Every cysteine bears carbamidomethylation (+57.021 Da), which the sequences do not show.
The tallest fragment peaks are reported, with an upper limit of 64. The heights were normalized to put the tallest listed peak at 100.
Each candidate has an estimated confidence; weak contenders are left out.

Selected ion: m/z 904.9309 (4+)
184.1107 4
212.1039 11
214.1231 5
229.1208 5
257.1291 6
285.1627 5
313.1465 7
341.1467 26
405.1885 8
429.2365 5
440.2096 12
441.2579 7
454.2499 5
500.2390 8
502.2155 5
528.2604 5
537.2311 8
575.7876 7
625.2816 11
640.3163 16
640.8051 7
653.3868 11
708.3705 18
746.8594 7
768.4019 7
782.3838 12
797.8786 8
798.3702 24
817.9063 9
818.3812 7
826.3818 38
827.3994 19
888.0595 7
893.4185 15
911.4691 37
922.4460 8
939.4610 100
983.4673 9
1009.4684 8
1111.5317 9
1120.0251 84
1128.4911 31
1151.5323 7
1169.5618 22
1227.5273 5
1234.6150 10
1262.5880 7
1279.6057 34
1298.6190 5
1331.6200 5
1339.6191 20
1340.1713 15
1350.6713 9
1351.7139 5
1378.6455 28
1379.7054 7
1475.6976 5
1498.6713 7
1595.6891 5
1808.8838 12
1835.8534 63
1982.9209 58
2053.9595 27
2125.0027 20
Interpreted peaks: 827.40 y7; 1128.49 y9 +WD; 1835.85 y15; 1982.92 y16 +F; 2053.96 y17 +A; 2125.00 y18 +A; 1120.03 y19^2 +N; 1169.56 y20^2 +V; 1339.62 y23^2 +PNE; 893.42 y23^3; 826.38 b8; 939.46 b9 +L; 575.79 b11^2 +PN; 1279.61 b12 +E; 640.32 b12^2; 1378.65 b13 +V; 746.86 b14^2 +N; 782.38 b15^2 +A; 817.91 b16^2 +A; 983.47 y16-17^2; 1111.53 y19-17^2; 341.15 b7-17^2; 405.19 b8-17^2; 922.45 b9-17; 1262.59 b12-17; 1475.70 b14-17; 911.47 a9; 1350.67 a13; 212.10 int PN; 229.12 int EV; 708.37 int PLERPD
Proposed sequence: GNDGRPTQLPNEVNAAFPLERPDWDYTTTEGR 90%
Modifications: none | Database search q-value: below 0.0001 | Precursor neutral mass: 3615.694 Da | Order not fixed by the main ion series: G1-Q8, P10-N11, P18-D23, W24-D25, Y26-R32

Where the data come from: Protease for the digest: trypsin.